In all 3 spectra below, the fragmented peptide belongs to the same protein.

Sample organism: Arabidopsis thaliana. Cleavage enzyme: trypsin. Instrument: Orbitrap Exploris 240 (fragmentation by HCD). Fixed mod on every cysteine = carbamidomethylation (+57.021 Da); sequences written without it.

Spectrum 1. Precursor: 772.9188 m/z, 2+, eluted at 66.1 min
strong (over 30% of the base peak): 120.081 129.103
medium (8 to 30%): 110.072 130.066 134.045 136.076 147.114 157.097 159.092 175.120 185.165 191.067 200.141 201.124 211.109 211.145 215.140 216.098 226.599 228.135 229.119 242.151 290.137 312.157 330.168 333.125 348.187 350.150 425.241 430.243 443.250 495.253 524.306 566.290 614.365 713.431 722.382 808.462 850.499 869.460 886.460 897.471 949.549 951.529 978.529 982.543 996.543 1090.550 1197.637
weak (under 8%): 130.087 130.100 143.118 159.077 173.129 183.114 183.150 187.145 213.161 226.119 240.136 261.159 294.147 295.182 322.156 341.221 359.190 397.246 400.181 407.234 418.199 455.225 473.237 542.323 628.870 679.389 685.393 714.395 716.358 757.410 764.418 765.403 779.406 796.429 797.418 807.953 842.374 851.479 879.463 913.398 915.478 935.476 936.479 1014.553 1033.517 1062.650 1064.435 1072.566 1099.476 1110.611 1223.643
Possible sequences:
#1 EVTIVNTGTVLQVGD - secure
Assigned peaks:
ion	m/z
y1	134.045
y2	191.067
a2	201.124
b2-H2O	211.109
b2	229.119
y3	290.137
b3-H2O	312.157
b3	330.168
internal VLQ	341.221
y4-H2O	400.181
y4	418.199
b4-H2O	425.241
b4	443.250
b5-H2O	524.306
b5	542.323
b7	757.410
b8-H2O	796.429
b8-NH3	797.418
b9-H2O	897.471
b9	915.478
b10-H2O	996.543
b10	1014.553
b11-NH3	1110.611
y12-H2O	1197.637

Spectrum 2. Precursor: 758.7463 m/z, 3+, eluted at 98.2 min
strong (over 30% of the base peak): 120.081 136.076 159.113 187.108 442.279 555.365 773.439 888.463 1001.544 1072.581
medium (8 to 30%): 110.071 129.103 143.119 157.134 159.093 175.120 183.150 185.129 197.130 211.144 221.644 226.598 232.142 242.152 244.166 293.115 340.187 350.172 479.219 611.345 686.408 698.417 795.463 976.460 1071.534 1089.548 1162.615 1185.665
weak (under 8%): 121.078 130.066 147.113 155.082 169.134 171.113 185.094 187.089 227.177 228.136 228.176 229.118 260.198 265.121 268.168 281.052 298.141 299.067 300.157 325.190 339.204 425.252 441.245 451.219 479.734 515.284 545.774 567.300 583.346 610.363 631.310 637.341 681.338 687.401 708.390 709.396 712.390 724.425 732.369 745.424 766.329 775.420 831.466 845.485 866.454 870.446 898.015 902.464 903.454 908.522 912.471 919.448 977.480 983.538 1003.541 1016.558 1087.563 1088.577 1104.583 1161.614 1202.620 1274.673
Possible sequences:
#1 SVYEPLQ[Deamidated]TGLIAIDSMIPIGR - probable
Assigned peaks:
ion	m/z
Imm-Y	136.076
internal GL-CO	143.119
internal IA-CO	157.134
a2	159.113
internal GL	171.113
y1	175.120
internal PL-CO	183.150
internal IA	185.129
b2	187.108
internal PL	211.144
y4++	221.644
internal LI	227.177
internal ID	229.118
y2	232.142
internal YE-CO	265.121
internal PIG	268.168
internal YE	293.115
internal AID	300.157
internal EPL	340.187
b3	350.172
y4-NH3	425.252
y4	442.279
a4	451.219
b4	479.219
y5	555.365
internal PLQ[Deamidated]TGL	611.345
y6	686.408
y7	773.439
y8-H2O	870.446
y8	888.463
b8	919.448
b9	976.460
y9-H2O	983.538
y9	1001.544
b10-H2O	1071.534
y10	1072.581
b10	1089.548
y11	1185.665
b11	1202.620

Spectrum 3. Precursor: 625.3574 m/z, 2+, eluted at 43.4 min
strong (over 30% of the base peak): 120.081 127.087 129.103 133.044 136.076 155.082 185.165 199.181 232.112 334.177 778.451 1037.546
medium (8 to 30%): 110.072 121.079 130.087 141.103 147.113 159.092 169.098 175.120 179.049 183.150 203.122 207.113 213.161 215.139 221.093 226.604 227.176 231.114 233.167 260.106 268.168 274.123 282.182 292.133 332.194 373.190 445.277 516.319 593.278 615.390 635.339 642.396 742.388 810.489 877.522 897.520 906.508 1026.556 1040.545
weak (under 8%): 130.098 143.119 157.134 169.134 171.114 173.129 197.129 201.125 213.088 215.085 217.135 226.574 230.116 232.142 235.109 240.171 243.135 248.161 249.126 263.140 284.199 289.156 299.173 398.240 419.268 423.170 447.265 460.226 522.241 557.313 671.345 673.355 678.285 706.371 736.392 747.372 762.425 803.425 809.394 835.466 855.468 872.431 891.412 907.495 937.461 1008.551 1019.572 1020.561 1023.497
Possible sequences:
#1 VICVYVAIGQK - secure
Assigned peaks:
ion	m/z
y1-H2O	129.103
y1-NH3	130.087
Imm-C(cam)	133.044
Imm-Y	136.076
y1	147.113
a2	185.165
b2	213.161
internal VAI	284.199
internal IGQ	299.173
y3	332.194
internal YVA	334.177
b3	373.190
internal CVY	423.170
y4	445.277
internal YVAI	447.265
y5	516.319
internal CVYV	522.241
y6	615.390
y7	778.451
y8	877.522
y9	1037.546

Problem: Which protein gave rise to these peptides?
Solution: ATP synthase subunit alpha, chloroplastic (atpA, P56757).

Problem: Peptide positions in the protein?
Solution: EVTIVNTGTVLQVGD (23-37), SVYEPLQTGLIAIDSMIPIGR (142-162), VICVYVAIGQK (192-202).

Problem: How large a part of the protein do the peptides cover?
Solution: Covered residues: 47/507 (9%).